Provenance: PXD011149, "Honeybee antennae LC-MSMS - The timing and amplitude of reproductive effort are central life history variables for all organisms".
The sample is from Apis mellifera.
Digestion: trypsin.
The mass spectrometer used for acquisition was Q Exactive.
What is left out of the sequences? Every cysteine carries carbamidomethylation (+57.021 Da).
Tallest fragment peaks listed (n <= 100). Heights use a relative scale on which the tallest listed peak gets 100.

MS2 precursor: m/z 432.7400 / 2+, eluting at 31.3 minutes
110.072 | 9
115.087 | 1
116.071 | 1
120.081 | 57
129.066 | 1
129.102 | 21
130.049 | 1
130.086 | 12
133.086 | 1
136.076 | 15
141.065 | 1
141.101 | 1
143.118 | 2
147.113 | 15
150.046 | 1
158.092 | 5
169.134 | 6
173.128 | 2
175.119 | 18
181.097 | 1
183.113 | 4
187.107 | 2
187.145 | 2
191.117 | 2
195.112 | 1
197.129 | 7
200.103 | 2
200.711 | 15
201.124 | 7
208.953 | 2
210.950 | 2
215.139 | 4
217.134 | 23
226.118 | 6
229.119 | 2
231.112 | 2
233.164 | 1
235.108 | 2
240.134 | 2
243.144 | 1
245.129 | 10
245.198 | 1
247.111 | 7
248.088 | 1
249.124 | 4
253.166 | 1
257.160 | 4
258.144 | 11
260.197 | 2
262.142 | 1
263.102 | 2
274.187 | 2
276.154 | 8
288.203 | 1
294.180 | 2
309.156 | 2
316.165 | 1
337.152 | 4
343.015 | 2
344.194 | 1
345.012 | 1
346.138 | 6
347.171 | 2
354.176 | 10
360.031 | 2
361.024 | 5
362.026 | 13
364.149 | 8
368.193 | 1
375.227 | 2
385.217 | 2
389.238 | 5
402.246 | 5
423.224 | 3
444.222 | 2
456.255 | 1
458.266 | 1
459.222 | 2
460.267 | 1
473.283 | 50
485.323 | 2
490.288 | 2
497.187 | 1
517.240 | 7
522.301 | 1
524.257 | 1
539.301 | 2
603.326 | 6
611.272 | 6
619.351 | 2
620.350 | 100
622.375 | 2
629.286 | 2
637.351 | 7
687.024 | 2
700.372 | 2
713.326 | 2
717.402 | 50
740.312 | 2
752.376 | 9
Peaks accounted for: 120.081 = immonium F, 158.092 = y1-NH3, 175.119 = y1, 200.103 = int. AQ, 217.134 = a2, 245.129 = b2, 257.160 = y2-NH3, 274.187 = y2, 316.165 = int. PFA, 347.171 = int. FAQ, 385.217 = y3-NH3, 402.246 = y3, 444.222 = int. PFAQ, 456.255 = y4-NH3, 473.283 = y4, 603.326 = y5-NH3, 620.350 = y5, 700.372 = y6-NH3, 717.402 = y6
Rank 1: FPFAQVR
Reliability: firm
Not ruled out: none found
Formula: C42H61N11O9; Calculated monoisotopic mass: 863.4654 Da; Mass error: +0.1 ppm; Explained intensity: 52%; Bond coverage: 6 of 6; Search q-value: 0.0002